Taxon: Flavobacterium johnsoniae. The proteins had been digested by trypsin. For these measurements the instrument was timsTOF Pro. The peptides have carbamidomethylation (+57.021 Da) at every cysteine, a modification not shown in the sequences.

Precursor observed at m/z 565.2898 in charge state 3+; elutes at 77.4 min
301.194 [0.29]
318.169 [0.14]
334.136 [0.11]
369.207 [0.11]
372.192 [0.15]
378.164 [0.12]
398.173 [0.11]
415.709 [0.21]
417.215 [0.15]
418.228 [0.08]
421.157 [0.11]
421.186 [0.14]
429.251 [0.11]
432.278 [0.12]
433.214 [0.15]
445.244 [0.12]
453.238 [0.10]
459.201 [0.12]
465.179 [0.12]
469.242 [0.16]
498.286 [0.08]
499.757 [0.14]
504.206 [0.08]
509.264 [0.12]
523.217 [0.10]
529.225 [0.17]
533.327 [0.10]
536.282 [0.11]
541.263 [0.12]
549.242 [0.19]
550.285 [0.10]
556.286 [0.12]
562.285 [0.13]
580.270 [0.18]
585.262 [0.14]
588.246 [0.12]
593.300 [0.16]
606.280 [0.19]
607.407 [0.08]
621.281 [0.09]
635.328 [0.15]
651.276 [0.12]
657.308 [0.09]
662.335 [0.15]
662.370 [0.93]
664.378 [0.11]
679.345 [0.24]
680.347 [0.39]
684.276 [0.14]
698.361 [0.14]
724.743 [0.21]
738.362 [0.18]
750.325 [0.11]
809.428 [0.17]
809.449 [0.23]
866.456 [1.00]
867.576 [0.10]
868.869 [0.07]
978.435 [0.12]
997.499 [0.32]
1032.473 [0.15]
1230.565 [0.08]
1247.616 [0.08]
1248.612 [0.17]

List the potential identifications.
SLVFSYMGFETSVVK
Assignment confidence: 0.99

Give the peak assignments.
y4 at 432.278, y5 +T at 533.327, y6 +E at 662.370, y7 +F at 809.449, y8 +G at 866.456, y9 +M at 997.499, y11 +SY at 1247.616, b9 at 1032.473, y11-NH3 at 1230.565, y13-H2O^2+ at 738.362, b4-H2O at 429.251, b6-H2O at 679.345, int(GFE) at 334.136, int(FET) at 378.164, int(FSY) at 398.173, int(MGFE) at 465.179

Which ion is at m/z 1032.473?
mz=1032.473; ion=b9; description=the first 9 residues (SLVFSYMGF), charge 1+

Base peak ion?
The peak at m/z 866.456 is the ion y8, which here means the last 8 residues (GFETSVVK), charge 1+.